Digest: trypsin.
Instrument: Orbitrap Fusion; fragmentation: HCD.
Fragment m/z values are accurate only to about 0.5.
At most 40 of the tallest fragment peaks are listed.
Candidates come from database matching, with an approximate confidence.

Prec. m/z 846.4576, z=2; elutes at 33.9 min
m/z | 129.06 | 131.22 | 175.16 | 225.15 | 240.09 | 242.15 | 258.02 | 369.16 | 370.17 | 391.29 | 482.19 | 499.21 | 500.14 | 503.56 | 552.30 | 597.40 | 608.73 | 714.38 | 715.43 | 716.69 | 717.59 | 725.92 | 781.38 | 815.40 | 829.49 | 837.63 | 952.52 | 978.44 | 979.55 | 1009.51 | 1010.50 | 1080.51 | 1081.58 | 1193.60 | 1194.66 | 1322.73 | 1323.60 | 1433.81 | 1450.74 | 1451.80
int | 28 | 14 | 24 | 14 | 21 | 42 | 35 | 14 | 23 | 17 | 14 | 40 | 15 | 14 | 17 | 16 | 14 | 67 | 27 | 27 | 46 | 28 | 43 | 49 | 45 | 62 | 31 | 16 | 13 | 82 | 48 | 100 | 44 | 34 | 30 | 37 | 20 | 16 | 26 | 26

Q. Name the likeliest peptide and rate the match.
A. IQQEIAGHTPLLSER
Estimated probability: 0.99
Not ruled out: none in contention

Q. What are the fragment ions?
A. [(1080.51, "y10+"), (1009.51, "y9+"), (714.38, "y6+"), (837.63, "parent-H2O++"), (815.40, "y7+"), (1010.50, "y9+ 13C"), (1081.58, "y10+ 13C"), (242.15, "b2+"), (499.21, "b4+"), (1322.73, "y12+"), (1193.60, "y11+"), (952.52, "y8+"), (1194.66, "y11+ 13C"), (725.92, "y13++"), (715.43, "y6+ 13C"), (1450.74, "y13+"), (1451.80, "y13+ 13C"), (175.16, "y1+"), (370.17, "b3+"), (1323.60, "y12+ 13C"), (391.29, "y3+"), (597.40, "y11++"), (1433.81, "y13-NH3+"), (978.44, "b9+"), (500.14, "b4+ 13C"), (225.15, "b2-NH3+"), (482.19, "b4-NH3+")]

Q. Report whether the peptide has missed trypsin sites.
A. None were missed.

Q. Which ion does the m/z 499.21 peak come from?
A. m/z 499.21 is identified as b4+, representing the first 4 residues (IQQE), charge 1+.

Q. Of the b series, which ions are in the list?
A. b2, b3, b4 and b9.

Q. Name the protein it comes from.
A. Ubiquitin thioesterase (otub1.S, Q3B8G9), residues 34 to 48 (shared; other genes: 2).